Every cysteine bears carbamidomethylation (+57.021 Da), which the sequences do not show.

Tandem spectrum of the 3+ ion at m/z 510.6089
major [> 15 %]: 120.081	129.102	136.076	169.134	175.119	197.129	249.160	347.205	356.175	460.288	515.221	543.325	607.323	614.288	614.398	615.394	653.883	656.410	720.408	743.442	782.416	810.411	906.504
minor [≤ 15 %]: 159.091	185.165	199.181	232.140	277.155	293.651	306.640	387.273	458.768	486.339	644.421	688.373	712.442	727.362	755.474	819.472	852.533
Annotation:
y1 +R	175.12
y3 +TA	347.21
y4 +L	460.29
y5 +M(ox)	607.32
y6 +L	720.41
y7 +V	819.47
y8^2+ +P	458.77
b5	515.22
b6 +V	614.29
b7^2+ +P	356.18
b8 +V	810.41
y5-CH4SO	543.33
y6-CH4SO	656.41
y7-CH4SO	755.47
y8-CH4SO	852.53
a8	782.42
int(VP-CO)	169.13
int(VP)	197.13
Best candidate: ARGDDVPVLM(ox)LTAR [almost certain]
Mods: oxidation on M10 | Chemical formula: C64H112N20O21S | Calculated mass: 1528.8032 Da | Precursor error: +1.1 ppm | Explained intensity: 58% | Bond coverage: 8 of 13 | Protein: Transcriptional regulatory protein (FRAAL1850, Q0RPN0) | Protein's organism: Frankia alni | Neutral mass: 1528.805 Da
Probable second peptide in the scan: IYEGGLVIR (2+), giving b2 277.16, y3 387.27, y6 614.40, y7 743.44, y8 906.50

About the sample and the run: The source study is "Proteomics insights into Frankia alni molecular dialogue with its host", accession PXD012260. Origin (species): Frankia alni ACN14a. Conditions of this sample: strain: ACN14a. enzyme=trypsin. Which instrument? Q Exactive.